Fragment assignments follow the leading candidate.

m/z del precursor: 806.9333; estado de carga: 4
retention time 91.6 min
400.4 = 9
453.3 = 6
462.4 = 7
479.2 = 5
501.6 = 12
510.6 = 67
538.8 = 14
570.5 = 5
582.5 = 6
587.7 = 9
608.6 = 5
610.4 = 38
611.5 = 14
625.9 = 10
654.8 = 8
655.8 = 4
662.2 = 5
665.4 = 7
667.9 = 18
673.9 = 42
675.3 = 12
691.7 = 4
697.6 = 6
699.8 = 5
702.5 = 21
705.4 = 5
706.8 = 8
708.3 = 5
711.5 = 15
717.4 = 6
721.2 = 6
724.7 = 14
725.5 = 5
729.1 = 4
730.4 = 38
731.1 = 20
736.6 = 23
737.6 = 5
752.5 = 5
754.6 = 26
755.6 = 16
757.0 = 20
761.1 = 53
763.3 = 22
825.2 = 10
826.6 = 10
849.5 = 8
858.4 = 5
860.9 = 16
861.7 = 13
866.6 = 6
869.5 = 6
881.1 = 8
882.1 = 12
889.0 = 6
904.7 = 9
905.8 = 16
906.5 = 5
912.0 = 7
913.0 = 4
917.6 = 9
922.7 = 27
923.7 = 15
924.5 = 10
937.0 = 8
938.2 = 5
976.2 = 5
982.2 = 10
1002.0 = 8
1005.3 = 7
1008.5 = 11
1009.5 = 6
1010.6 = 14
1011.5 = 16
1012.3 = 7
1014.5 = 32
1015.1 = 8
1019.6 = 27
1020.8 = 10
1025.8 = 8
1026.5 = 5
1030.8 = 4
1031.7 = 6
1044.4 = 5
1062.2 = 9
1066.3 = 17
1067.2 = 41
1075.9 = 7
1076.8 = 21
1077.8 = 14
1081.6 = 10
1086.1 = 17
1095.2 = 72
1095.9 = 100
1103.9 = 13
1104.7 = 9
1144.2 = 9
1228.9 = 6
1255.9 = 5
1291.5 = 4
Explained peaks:
* 400.4 = y3 +PQR
* 610.4 = y5 +PL
* 697.6 = y6 +S
* 754.6 = y7 +G
* 922.7 = y9 +PA
* 1019.6 = y10 +P
* 510.6 = y10^2
* 1076.8 = y11 +G
* 826.6 = y24^3
* 904.7 = y9-H2O
* 1228.9 = y13-H2O
* 1066.3 = b20-H2O^2
* 611.5 = y5 iso1
* 755.6 = y7 iso1
* 923.7 = y9 iso1
* 1020.8 = y10 iso1
* 1077.8 = y11 iso1
Interpretation: QGPPLQQRPTPQGQQHLSGLGPPAGSPLPQR, probability 0.99
Precursor mass error: +2.4 ppm; Cleavages seen: 8 of 30; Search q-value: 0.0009; Source protein: Synapsin-1 (SYN1, P17599)

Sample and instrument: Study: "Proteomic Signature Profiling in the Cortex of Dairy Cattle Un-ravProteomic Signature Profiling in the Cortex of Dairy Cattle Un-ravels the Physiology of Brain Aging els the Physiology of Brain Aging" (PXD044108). Material from Bos taurus was analysed. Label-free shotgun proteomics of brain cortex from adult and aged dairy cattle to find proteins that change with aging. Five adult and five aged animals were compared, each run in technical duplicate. Enzyme: trypsin. Instrument: LTQ Orbitrap; fragmentation: CID. Expect fragment mass errors of up to 0.5 m/z.